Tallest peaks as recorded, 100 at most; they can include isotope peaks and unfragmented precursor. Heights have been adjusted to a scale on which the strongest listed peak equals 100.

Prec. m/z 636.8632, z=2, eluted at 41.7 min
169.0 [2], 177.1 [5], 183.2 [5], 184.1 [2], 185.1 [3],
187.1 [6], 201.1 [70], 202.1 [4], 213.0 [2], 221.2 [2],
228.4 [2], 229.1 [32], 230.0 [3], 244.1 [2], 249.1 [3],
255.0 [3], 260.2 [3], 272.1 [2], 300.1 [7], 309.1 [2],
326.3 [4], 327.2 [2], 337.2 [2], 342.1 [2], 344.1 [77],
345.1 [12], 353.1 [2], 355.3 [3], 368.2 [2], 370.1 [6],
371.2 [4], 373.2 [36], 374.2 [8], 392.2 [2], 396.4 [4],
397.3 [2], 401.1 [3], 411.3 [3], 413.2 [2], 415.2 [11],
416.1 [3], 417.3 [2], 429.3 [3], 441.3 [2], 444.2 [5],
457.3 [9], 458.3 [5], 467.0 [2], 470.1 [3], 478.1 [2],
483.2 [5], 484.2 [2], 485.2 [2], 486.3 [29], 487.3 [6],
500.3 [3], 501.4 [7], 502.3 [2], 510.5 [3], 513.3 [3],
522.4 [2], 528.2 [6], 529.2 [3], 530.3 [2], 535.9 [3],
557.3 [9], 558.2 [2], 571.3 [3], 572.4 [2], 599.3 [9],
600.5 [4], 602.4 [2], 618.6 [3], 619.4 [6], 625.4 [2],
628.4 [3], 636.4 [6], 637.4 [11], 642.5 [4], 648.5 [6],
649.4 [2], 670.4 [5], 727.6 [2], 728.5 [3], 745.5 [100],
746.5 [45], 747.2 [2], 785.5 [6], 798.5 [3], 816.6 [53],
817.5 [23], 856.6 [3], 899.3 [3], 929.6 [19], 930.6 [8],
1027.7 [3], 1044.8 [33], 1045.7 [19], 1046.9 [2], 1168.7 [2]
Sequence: DLDLAPFQIIK (almost certain)
Mods: none | Theoretical neutral mass: 1271.7125 Da | Precursor error: -0.5 ppm | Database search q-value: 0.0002 | Measured neutral mass: 1271.712 Da
Fragment assignments: {"745.5": "y6", "344.1": "b3", "201.1": "a2", "816.6": "y7", "746.5": "y6 isotope", "373.2": "y3", "1044.8": "y9", "229.1": "b2", "817.5": "y7 isotope", "1045.7": "y9 isotope", "929.6": "y8", "457.3": "b4", "930.6": "y8 isotope", "374.2": "y3 isotope", "501.4": "y4", "528.2": "b5", "648.5": "y5", "326.3": "b3-H2O", "500.3": "a5", "355.3": "y3-H2O", "429.3": "a4", "798.5": "y7-H2O", "1027.7": "y9-NH3", "728.5": "y6-NH3", "260.2": "y2", "625.4": "b6", "502.3": "y4 isotope", "649.4": "y5 isotope"}

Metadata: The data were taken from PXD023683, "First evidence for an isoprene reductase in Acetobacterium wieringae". Pooled cell aggregates bead-beaten, 30 kDa filter washed, FASP with DTT/iodoacetamide and trypsin; nanoLC C18 30 min gradient, Orbitrap Fusion Lumos positive ESI data-dependent acquisition, label-free. The sample: organism: enrichment culture (Acetobacterium wieringae and Comamonas sp.); material: cells; medium: H2/bicarbonate minimal medium; treatment: no isoprene; time: 10 days. Digest: trypsin. The instrument was Orbitrap Fusion Lumos, and the fragmentation method was HCD. Fragment tolerance: 0.5 m/z.